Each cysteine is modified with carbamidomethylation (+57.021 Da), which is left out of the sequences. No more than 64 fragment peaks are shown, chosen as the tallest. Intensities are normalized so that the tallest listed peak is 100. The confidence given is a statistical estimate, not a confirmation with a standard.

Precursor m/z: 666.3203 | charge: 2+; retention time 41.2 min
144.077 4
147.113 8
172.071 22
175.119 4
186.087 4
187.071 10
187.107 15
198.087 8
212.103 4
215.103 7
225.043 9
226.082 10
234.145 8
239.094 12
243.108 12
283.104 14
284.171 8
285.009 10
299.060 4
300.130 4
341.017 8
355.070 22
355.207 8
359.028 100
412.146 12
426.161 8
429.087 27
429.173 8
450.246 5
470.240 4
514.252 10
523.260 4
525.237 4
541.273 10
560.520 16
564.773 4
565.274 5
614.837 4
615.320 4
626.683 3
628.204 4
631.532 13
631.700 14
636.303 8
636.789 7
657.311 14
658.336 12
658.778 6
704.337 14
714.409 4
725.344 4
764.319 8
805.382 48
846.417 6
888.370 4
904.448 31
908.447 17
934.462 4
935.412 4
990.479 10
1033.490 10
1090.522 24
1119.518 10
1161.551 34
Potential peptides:
1. (+42.01)-QAGEVTYADAHK, good, 90%
Modifications: acetylation on the N-terminus
Elemental formula: C57H86N16O21
Share of listed intensity explained: 29%
Backbone bonds with an ion: 11 of 11
Precursor neutral mass: 1330.626 Da
Stretches of unproven order: none
Peak annotations: 147.113 = y1; 284.171 = y2; 355.207 = y3; 470.240 = y4; 523.260 = y5-H2O; 541.273 = y5; 657.311 = precursor-H2O 2+; 704.337 = y6; 805.382 = y7; 904.448 = y8; 1033.490 = y9; 1090.522 = y10; 1161.551 = y11

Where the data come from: organism=Homo sapiens. Urea lysis, TCEP/iodoacetamide, Lys-C then trypsin digestion, C18 desalting, hSAX fractionation pooled into 4 fractions; nanoLC C18 50 cm, 220 min gradient, Q Exactive Top10 HCD, label-free quantification. The sample: strain: NB4; material: cells; medium: RPMI-1640; method: label-free nanoLC-MS/MS, Q Exactive, Top10 HCD. Peptides were generated by digestion with trypsin. MS2 fragmentation method: HCD.